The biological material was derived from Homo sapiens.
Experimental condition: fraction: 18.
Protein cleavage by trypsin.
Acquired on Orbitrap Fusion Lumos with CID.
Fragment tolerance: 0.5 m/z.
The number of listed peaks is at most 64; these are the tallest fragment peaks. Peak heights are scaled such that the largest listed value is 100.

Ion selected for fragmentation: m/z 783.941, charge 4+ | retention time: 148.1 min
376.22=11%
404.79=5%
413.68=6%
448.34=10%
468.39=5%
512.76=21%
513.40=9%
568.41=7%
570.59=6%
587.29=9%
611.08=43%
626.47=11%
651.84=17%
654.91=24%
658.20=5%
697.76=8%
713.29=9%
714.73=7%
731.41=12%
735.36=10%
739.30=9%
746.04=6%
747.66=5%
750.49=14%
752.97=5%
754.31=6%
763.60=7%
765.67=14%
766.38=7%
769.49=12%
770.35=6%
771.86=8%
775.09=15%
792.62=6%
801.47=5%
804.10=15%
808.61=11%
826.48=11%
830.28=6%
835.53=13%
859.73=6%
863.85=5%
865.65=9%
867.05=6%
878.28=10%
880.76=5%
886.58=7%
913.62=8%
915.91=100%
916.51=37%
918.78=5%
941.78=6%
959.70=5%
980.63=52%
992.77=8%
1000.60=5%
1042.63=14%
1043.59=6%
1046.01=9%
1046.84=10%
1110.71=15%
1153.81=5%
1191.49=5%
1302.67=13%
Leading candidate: [TMT6plex]-IAVLSLSEMEPQDLELELC[Carbamidomethyl]K[TMT6plex]K[TMT6plex] (confidence 99%)
Monoisotopic mass: 3131.7430 Da
Intensity explained: 46%
Bond coverage: 11 of 20
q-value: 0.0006
From protein: Phosphatidylinositide phosphatase SAC2 (INPP5F, Q9Y2H2)
Residues: 89-109
Peak identities: {"y1": 376.22, "b3": 513.40, "y5++": 568.41, "b9++": 587.29, "y11+++": 611.08, "b4": 626.47, "b10++": 651.84, "b5": 713.29, "y8++": 746.04, "b6": 826.48, "b7": 913.62, "y11++": 915.91, "y12++": 980.63, "b8": 1042.63, "b8 iso1": 1043.59, "y13++": 1046.01, "y14++": 1110.71, "b10": 1302.67}